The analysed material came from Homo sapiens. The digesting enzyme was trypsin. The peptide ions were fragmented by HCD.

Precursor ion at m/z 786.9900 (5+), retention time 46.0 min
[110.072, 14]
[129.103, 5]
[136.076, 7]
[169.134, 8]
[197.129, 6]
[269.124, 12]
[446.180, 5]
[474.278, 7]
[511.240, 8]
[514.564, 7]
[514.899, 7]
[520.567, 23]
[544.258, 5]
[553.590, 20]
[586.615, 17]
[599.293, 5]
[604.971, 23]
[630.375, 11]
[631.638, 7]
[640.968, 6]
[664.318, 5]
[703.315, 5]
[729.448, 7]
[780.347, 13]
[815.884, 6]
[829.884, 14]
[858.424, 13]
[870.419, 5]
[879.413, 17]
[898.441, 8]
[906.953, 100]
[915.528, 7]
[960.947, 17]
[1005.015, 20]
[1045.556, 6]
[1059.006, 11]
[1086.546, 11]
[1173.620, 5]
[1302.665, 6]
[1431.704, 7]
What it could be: {"[Acetyl]-HQGTVTEDKNNASHVVYPVPGNLEEEEWVRPVMK": "90%"}
PTMs: acetylation on the N-terminus; Formula: C172H264N48O56S; Monoisotopic mass: 3929.9007 Da; Mass error: +3.3 ppm; Intensity explained: 59%; Bonds covered: 11 of 33; Observed mass: 3929.914 Da
Matched peaks:
[110.072, 14] Imm-H
[129.103, 5] y_1-H2O
[136.076, 7] Imm-Y
[169.134, 8] internal-PV-CO
[197.129, 6] internal-PV
[269.124, 12] internal-PGN
[446.180, 5] ?
[474.278, 7] y_4
[511.240, 8] b_9-NH3²⁺
[514.564, 7] ?
[514.899, 7] ?
[520.567, 23] ?
[544.258, 5] ?
[553.590, 20] ?
[586.615, 17] ?
[599.293, 5] ?
[604.971, 23] y_15³⁺
[630.375, 11] y_5
[631.638, 7] ?
[640.968, 6] ?
[664.318, 5] ?
[703.315, 5] ?
[729.448, 7] y_6
[780.347, 13] ?
[815.884, 6] ?
[829.884, 14] ?
[858.424, 13] y_14²⁺
[870.419, 5] ?
[879.413, 17] ?
[898.441, 8] y_15-NH3²⁺
[906.953, 100] y_15²⁺
[915.528, 7] y_7
[960.947, 17] ?
[1005.015, 20] y_17²⁺
[1045.556, 6] ?
[1059.006, 11] ?
[1086.546, 11] y_18²⁺
[1173.620, 5] y_9
[1302.665, 6] y_10
[1431.704, 7] y_11